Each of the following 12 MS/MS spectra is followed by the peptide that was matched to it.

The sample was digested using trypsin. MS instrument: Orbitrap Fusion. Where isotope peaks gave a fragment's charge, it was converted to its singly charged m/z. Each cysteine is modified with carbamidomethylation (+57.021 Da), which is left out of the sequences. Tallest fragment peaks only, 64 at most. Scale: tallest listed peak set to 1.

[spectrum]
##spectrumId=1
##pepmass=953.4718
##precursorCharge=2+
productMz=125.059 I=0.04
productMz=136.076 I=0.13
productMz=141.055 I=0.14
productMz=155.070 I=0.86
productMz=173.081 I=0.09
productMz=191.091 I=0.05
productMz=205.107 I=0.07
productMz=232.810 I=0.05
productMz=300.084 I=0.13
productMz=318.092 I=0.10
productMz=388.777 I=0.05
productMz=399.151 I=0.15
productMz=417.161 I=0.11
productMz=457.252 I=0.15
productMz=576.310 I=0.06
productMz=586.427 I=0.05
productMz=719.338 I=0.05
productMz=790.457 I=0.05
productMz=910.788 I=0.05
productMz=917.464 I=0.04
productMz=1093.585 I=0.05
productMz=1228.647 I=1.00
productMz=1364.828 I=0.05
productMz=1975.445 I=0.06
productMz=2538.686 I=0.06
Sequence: DDSVYVPLANLFDGQPR (confidence 90%)
Modifications: none | Monoisotopic mass: 1904.9268 Da | Bonds covered: 4 of 16 | Precursor neutral mass: 1904.929 Da
Annotation: immonium Y at 136.076; b3-18 at 300.084; b3 at 318.092; b4-18 at 399.151; b4 at 417.161; y4 at 457.252; y6 at 719.338

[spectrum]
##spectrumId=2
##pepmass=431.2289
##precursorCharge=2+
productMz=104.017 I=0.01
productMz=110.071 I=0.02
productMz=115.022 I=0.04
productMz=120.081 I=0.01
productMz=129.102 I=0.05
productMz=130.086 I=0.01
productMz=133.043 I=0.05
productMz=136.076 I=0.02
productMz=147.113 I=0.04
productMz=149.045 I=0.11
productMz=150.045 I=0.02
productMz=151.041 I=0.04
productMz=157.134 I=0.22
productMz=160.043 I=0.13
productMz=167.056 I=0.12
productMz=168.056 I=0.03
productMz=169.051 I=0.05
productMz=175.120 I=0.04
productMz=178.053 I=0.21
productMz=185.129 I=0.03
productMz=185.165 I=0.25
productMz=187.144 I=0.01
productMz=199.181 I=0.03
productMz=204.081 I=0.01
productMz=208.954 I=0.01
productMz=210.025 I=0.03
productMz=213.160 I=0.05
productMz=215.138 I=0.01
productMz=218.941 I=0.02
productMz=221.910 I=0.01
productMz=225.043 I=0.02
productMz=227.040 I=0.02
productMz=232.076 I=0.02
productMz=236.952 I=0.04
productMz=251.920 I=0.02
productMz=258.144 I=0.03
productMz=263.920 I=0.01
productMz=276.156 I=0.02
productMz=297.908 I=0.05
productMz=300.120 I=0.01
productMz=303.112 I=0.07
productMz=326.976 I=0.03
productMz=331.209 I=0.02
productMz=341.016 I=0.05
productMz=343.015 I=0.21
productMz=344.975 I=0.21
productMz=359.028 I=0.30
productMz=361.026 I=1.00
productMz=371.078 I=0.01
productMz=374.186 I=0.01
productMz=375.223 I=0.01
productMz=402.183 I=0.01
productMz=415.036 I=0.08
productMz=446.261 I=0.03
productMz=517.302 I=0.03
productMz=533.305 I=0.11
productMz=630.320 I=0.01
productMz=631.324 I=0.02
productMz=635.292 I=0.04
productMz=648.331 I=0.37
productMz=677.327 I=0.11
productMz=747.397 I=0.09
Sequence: AICAAVEK (confidence 90%)
Modifications: only the fixed ones | Monoisotopic mass: 860.4426 Da | Bonds covered: 6 of 7 | Precursor neutral mass: 860.443 Da
Annotation: y1-18 at 129.102; y1-17 at 130.086; immonium C(cam) at 133.043; y1 at 147.113; a2 at 157.134; b2 at 185.129; y2-18 at 258.144; y2 at 276.156; y3 at 375.223; y4 at 446.261; y5 at 517.302; y6 at 677.327

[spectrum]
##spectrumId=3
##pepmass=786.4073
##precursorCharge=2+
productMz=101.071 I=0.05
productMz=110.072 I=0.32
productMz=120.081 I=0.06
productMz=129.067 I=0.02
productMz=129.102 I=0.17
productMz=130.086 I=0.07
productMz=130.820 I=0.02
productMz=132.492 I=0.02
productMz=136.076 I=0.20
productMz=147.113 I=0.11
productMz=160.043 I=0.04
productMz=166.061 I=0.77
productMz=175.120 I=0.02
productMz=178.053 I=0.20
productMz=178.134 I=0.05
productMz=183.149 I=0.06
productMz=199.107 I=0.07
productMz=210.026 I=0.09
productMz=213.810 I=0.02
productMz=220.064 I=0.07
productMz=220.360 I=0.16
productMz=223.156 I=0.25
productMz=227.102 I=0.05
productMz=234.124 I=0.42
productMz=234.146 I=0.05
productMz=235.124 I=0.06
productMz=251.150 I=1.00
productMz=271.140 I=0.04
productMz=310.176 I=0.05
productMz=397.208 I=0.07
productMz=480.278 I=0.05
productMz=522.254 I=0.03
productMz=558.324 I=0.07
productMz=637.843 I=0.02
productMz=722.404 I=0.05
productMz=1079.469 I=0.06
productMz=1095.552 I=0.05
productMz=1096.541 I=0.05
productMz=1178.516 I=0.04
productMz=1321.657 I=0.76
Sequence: IHPESNTALEGLYK (confidence 90%)
Modifications: none | Monoisotopic mass: 1570.7991 Da | Bonds covered: 6 of 13 | Precursor neutral mass: 1570.800 Da
Annotation: immonium H at 110.072; y1-18 at 129.102; y1-17 at 130.086; immonium Y at 136.076; y1 at 147.113; int PE-28 at 199.107; a2 at 223.156; int PE at 227.102; b2 at 251.150; y2 at 310.176; y4 at 480.278; y6 at 722.404; y10 at 1095.552; y12 at 1321.657

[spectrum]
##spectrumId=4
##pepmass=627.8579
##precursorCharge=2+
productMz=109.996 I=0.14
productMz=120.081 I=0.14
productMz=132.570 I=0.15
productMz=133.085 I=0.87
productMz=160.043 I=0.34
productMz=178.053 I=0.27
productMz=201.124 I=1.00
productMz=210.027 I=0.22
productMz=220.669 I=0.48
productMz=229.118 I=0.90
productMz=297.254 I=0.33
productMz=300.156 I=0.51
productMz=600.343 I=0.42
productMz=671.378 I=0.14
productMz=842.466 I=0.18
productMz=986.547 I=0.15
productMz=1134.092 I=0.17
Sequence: DLALLEPWLGK (confidence 90%)
Modifications: none | Monoisotopic mass: 1253.7020 Da | Bonds covered: 4 of 10 | Precursor neutral mass: 1253.701 Da
Annotation: a2 at 201.124; b2 at 229.118; b3 at 300.156; y5 at 600.343; y7 at 842.466

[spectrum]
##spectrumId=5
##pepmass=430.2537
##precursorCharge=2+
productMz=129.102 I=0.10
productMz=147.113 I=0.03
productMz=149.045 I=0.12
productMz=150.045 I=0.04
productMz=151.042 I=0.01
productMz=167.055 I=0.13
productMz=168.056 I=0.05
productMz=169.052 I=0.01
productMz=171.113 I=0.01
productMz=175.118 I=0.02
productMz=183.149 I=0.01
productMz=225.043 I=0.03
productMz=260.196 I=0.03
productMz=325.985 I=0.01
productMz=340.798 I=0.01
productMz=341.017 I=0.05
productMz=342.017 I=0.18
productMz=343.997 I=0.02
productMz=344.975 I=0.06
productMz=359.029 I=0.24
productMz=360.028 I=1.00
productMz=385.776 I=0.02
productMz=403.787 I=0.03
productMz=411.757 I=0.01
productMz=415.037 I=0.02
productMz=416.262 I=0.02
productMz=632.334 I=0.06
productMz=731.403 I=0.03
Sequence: KVTDAVAR (confidence 90%)
Modifications: none | Monoisotopic mass: 858.4923 Da | Bonds covered: 4 of 7 | Precursor neutral mass: 858.493 Da
Annotation: y1 at 175.118; y4 at 416.262; y6 at 632.334; y7 at 731.403

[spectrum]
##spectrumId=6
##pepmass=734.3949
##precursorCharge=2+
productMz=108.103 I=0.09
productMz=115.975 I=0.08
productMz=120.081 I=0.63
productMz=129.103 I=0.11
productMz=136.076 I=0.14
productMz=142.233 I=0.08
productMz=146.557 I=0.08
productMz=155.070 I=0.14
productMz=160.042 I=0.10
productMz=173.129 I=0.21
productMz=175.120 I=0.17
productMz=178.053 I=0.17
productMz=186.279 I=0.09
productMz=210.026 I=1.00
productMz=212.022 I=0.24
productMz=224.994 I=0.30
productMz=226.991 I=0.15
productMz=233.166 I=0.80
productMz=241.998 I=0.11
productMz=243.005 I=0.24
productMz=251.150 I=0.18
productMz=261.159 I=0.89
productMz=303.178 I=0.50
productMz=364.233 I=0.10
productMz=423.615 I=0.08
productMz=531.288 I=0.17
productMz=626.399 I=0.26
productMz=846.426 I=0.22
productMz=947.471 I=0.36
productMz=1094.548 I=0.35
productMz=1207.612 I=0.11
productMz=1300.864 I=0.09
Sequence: IFLFTLSDLDQR (confidence 99%)
Modifications: none | Monoisotopic mass: 1466.7769 Da | Bonds covered: 7 of 11 | Precursor neutral mass: 1466.775 Da
Annotation: immonium F at 120.081; y1 at 175.120; a2 at 233.166; b2 at 261.159; y2 at 303.178; y4 at 531.288; y7 at 846.426; y8 at 947.471; y9 at 1094.548; y10 at 1207.612

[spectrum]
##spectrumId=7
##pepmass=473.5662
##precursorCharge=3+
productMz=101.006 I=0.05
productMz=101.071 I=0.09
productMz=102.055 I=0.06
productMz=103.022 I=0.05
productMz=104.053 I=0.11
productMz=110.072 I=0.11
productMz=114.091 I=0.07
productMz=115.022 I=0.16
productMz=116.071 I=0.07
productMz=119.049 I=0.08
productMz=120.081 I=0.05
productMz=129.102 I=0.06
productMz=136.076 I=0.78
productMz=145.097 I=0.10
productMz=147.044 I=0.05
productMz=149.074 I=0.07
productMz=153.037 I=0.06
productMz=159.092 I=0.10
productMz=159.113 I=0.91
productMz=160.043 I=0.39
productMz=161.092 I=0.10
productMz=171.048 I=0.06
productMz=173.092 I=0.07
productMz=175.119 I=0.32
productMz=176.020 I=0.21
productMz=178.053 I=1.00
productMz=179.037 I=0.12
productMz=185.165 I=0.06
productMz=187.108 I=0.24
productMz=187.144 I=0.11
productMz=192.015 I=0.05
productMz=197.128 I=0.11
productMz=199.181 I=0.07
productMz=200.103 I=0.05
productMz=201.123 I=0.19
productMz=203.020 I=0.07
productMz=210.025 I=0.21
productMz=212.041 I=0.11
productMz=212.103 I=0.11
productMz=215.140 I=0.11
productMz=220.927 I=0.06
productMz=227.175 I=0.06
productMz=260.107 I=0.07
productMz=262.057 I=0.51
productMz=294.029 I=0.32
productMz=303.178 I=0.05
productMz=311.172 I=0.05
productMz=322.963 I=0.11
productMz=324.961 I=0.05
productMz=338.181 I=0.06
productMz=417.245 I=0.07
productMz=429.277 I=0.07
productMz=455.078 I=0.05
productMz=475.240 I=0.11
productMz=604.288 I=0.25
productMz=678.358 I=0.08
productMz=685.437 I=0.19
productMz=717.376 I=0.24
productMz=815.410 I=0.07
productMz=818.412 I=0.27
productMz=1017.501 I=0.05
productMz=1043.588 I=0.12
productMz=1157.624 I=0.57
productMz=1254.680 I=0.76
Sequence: TSGWTAHVFEQR (confidence 90%)
Modifications: none | Monoisotopic mass: 1417.6739 Da | Bonds covered: 4 of 11 | Precursor neutral mass: 1417.677 Da
Annotation: immonium Q at 101.071; immonium E at 102.055; immonium H at 110.072; immonium F at 120.081; immonium W at 159.092; a2 at 161.092; y1 at 175.119; y2 at 303.178; y5 at 678.358; y6 at 815.410

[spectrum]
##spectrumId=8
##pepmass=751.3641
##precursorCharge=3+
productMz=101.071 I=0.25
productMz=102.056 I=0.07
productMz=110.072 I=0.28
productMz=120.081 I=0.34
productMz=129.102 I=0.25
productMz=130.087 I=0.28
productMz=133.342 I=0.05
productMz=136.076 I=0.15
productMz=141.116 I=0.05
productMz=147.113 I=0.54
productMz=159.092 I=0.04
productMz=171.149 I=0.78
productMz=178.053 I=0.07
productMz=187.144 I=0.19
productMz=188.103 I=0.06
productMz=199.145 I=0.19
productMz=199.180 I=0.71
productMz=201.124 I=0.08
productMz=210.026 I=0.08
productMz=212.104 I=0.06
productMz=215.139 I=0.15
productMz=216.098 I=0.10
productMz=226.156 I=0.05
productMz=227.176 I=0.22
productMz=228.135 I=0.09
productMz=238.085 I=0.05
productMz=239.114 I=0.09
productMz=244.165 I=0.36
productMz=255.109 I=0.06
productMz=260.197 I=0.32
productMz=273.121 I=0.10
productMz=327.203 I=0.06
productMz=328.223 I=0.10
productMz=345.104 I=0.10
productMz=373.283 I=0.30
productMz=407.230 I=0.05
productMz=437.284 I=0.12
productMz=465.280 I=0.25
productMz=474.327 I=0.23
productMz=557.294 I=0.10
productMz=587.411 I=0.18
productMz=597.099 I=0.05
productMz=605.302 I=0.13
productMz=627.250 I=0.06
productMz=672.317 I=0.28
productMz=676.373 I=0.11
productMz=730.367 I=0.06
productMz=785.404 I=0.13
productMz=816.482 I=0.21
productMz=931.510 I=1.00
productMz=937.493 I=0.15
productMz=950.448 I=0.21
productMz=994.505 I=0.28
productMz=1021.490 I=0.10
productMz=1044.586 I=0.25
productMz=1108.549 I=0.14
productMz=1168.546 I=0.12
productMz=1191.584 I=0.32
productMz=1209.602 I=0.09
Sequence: VVQSGQGADELFAGYHWYPK (confidence 90%)
Modifications: none | Monoisotopic mass: 2251.0698 Da | Bonds covered: 8 of 19 | Precursor neutral mass: 2251.070 Da
Annotation: immonium Q at 101.071; immonium E at 102.056; immonium H at 110.072; immonium F at 120.081; y1-18 at 129.102; y1-17 at 130.087; immonium Y at 136.076; y1 at 147.113; immonium W at 159.092; a2 at 171.149; b2 at 199.145; y2-18 at 226.156; y2 at 244.165; int QSG-18 at 255.109; int QSG at 273.121; b3 at 327.203; y3 at 407.230; y5 at 730.367; y7 at 950.448; y8 at 1021.490

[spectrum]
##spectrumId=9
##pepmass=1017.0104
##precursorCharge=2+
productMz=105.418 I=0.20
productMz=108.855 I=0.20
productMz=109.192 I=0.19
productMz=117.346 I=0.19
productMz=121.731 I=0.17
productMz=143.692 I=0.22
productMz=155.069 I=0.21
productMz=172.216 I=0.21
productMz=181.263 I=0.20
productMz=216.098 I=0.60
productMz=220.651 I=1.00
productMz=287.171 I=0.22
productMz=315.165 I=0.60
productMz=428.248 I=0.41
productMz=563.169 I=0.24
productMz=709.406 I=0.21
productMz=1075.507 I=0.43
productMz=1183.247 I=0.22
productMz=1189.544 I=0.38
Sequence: SGAVLVGM(+15.99)LNPFDNENIAR (confidence 90%)
Modifications: oxidation on M8 | Monoisotopic mass: 2032.0048 Da | Bonds covered: 5 of 18 | Precursor neutral mass: 2032.006 Da
Annotation: b3 at 216.098; a4 at 287.171; b4 at 315.165; b5 at 428.248; y9 at 1075.507; y10 at 1189.544

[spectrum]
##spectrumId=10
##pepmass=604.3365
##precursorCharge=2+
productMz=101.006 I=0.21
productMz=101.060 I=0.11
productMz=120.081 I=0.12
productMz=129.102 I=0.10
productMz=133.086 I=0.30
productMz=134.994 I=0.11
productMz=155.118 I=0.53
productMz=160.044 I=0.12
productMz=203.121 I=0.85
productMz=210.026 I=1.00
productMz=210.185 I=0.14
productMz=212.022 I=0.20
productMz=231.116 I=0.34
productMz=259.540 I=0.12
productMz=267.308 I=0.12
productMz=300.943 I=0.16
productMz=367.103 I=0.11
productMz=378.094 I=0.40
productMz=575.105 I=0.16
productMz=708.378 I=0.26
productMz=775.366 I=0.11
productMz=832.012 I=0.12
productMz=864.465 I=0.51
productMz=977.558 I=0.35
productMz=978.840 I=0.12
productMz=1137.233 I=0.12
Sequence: VMLGVWSFLR (confidence 90%)
Modifications: none | Monoisotopic mass: 1206.6583 Da | Bonds covered: 3 of 9 | Precursor neutral mass: 1206.658 Da
Annotation: immonium F at 120.081; a2 at 203.121; b2 at 231.116; y5 at 708.378; y7 at 864.465; y8 at 977.558

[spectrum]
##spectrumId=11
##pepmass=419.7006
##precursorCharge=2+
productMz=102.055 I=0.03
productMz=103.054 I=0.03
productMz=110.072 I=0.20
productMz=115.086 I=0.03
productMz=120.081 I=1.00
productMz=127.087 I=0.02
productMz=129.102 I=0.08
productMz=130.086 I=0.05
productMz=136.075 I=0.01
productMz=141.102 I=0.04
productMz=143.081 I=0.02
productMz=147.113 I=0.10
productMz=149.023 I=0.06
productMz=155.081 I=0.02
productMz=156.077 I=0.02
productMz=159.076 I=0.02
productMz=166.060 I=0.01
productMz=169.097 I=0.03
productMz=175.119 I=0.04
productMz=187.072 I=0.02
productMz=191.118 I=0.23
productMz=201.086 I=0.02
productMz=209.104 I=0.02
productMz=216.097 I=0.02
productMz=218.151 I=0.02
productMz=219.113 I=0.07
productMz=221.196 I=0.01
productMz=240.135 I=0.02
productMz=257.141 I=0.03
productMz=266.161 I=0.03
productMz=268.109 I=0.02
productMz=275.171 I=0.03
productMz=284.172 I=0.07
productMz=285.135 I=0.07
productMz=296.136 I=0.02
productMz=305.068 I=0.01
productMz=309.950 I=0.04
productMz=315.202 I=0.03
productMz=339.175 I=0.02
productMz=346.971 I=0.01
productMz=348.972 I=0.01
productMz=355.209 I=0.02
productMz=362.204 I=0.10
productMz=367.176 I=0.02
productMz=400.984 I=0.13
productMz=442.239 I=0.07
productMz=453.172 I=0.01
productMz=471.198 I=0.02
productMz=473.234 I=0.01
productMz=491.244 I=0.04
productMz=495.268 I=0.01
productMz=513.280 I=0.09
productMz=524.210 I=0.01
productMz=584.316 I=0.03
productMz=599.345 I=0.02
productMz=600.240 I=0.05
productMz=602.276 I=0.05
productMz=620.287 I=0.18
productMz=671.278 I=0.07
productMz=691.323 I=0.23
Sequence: FAEESGAK (confidence 99%)
Modifications: none | Monoisotopic mass: 837.3868 Da | Bonds covered: 7 of 7 | Precursor neutral mass: 837.387 Da
Annotation: immonium E at 102.055; immonium F at 120.081; y1-18 at 129.102; y1-17 at 130.086; y1 at 147.113; a2 at 191.118; int AE at 201.086; int SGA at 216.097; y2 at 218.151; b2 at 219.113; y3 at 275.171; y4 at 362.204; y5-18 at 473.234; y5 at 491.244; y6-18 at 602.276; y6 at 620.287; y7 at 691.323

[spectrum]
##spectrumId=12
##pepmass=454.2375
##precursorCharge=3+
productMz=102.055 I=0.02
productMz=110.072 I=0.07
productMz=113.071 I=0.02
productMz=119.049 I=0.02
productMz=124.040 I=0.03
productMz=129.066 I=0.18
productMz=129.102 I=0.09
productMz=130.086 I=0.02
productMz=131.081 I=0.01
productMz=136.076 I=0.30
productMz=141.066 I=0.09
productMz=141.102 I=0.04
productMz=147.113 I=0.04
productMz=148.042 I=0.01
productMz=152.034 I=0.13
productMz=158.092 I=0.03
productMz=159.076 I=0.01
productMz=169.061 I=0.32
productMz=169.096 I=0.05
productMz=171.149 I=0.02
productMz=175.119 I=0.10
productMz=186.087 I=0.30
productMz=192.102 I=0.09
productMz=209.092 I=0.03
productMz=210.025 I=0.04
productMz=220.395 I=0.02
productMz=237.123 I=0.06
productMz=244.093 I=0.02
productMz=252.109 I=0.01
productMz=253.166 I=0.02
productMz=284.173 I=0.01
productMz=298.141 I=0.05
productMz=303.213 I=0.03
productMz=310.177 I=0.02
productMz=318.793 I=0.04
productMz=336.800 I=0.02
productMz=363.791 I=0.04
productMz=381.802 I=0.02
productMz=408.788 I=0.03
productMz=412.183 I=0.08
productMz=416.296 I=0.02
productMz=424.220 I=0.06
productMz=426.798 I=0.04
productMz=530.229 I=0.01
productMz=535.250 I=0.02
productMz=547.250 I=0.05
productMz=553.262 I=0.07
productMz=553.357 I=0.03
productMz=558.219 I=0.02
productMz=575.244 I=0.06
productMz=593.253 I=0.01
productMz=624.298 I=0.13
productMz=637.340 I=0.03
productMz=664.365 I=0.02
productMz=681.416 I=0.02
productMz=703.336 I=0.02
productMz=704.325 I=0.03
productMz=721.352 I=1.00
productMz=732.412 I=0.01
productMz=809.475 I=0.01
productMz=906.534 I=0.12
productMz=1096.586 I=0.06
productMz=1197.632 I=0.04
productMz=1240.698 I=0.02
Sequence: YTGTEQQHLKR (confidence 99%)
Modifications: none | Monoisotopic mass: 1359.6895 Da | Bonds covered: 8 of 10 | Precursor neutral mass: 1359.691 Da
Annotation: immonium E at 102.055; immonium H at 110.072; immonium Y at 136.076; y1-17 at 158.092; y1 at 175.119; a2 at 237.123; y2 at 303.213; y3 at 416.296; y4 at 553.357; y5 at 681.416; y6 at 809.475; y9 at 1096.586; y10 at 1197.632